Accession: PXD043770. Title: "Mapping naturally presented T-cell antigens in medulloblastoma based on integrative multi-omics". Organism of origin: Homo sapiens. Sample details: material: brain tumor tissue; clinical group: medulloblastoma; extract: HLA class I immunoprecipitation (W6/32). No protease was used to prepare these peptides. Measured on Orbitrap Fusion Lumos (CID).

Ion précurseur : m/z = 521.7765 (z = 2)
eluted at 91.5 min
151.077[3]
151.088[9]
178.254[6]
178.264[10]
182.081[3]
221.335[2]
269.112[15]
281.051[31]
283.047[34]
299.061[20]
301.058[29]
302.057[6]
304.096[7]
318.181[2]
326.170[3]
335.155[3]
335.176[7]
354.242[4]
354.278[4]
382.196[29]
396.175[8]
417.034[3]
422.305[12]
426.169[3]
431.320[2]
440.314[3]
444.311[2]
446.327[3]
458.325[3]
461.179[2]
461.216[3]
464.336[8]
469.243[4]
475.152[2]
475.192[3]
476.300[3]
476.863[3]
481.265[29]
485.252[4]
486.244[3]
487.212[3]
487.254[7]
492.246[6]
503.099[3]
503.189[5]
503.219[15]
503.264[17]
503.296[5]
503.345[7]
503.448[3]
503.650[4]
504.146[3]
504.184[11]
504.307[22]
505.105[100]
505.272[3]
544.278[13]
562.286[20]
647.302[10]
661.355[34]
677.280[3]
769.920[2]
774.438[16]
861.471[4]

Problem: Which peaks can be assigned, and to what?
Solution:
ion	m/z
y1 +Y	182.081
y2 +S	269.112
y3 +I	382.196
y4 +V	481.265
b5	562.286
b6 +V	661.355
b7 +I	774.438
b8 +S	861.471
b5-H2O	544.278

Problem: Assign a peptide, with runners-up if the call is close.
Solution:
* DVFTVVISY	99%

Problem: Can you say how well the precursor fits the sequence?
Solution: m/z (calc) = 521.7764; error = +0.2 ppm.

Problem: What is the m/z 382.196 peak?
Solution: mz=382.196; ion=y3; description=the last 3 residues (ISY), charge 1+